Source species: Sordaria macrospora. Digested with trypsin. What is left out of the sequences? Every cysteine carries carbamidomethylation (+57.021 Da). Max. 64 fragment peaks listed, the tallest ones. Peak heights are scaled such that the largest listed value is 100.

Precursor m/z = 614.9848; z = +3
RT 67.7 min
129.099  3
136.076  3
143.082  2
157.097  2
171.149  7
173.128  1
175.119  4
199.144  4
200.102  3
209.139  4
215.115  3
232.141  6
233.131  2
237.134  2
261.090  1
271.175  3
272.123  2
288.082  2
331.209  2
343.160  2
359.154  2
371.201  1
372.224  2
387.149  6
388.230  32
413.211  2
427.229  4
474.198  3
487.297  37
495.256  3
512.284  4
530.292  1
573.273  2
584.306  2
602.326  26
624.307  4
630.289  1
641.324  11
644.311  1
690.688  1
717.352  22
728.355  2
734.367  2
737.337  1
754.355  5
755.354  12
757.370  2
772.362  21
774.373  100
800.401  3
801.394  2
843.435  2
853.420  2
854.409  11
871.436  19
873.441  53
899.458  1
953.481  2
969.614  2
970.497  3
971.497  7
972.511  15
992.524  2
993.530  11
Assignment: AAGVNVEMVVVGDDVGVGR
Estimated confidence: firm
Competing matches: none found
Formula: C77H131N23O27S
Bond coverage: 16 of 18
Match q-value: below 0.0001
Organism: Sordaria macrospora
Precursor neutral mass: 1841.933 Da
Stretches of unproven order: V4-N5
Peak labels: 175.119 y(1) +R; 232.141 y(2) +G; 331.209 y(3) +V; 388.230 y(4) +G; 487.297 y(5) +V; 602.326 y(6) +D; 717.352 y(7) +D; 774.373 y(8) +G; 873.441 y(9) +V; 972.511 y(10) +V; 143.082 b(2) +AA; 200.102 b(3) +G; 413.211 b(5) +VN; 512.284 b(6) +V; 641.324 b(7) +E; 772.362 b(8) +M; 871.436 b(9) +V; 970.497 b(10) +V; 215.115 y(2)-NH3; 371.201 y(4)-NH3; 584.306 y(6)-H2O; 495.256 b(6)-NH3; 624.307 b(7)-NH3; 754.355 b(8)-H2O; 853.420 b(9)-H2O; 854.409 b(9)-NH3; 953.481 b(10)-NH3; 843.435 a(9); 157.097 GV internal; 171.149 VV-CO internal; 199.144 VV internal; 261.090 EM internal; 272.123 VGD internal; 288.082 GDD internal; 343.160 NVE internal; 387.149 VGDD internal; 474.198 NVEM internal